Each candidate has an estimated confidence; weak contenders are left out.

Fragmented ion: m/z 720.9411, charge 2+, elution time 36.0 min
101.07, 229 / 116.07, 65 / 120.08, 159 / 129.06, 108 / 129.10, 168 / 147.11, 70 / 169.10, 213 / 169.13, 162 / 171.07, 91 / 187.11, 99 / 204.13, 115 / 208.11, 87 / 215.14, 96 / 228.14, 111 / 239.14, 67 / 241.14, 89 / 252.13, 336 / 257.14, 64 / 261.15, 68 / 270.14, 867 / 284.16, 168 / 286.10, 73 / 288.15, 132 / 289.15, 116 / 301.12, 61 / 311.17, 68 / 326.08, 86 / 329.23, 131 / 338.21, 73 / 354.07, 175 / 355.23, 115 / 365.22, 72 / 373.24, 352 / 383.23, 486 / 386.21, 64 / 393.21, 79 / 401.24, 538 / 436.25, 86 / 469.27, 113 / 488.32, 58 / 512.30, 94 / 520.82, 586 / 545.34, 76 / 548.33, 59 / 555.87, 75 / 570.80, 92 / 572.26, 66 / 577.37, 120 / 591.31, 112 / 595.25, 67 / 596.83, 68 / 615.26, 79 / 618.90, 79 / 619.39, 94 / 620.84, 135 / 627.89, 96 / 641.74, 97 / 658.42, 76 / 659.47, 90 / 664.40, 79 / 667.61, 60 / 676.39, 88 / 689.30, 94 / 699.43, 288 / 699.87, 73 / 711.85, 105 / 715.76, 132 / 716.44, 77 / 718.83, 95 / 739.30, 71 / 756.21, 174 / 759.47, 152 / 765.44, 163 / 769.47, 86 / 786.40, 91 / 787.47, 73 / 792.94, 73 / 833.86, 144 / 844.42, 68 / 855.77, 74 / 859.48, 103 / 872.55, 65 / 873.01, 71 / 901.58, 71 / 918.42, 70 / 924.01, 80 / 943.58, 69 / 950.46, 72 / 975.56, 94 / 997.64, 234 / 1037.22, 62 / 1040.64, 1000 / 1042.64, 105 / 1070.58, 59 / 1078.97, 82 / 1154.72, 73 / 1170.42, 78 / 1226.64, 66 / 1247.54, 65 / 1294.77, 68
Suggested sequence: VSTLPAITLK[+43.0058]LGGK - good
Mods: carbamylation on K10; Calculated monoisotopic mass: 1439.8712 Da; Cleavages seen: 11 of 13; From protein: Cathepsin D (CTSD, P07339); Location: 332-345; Species: Homo sapiens; Measured neutral mass: 1439.868 Da
What each peak is: {"129.10": "y1-H2O+", "169.10": "b2-H2O+", "187.11": "b2+", "204.13": "y2+", "215.14": "internal TL", "228.14": "internal LGG", "261.15": "y3+", "270.14": "b3-H2O+", "288.15": "b3+", "373.24": "a4+", "383.23": "b4-H2O+", "401.24": "b4+", "512.30": "y10-NH3++", "520.82": "y10++", "545.34": "y5+", "577.37": "y11++", "618.90": "y12-H2O++", "619.39": "b12++", "627.89": "y12++", "658.42": "y6+", "664.40": "b7-H2O+", "759.47": "y7+", "765.44": "b8-H2O+", "872.55": "y8+", "943.58": "y9+", "1040.64": "y10+", "1294.77": "b13+"}

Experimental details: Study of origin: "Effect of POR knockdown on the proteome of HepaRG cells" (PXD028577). Origin (species): Homo sapiens. Sample conditions: strain: HepaRG; material: differentiated HepaRG cells. Proteolysis was carried out with trypsin. The data come from 6550 iFunnel Q-TOF LC/MS.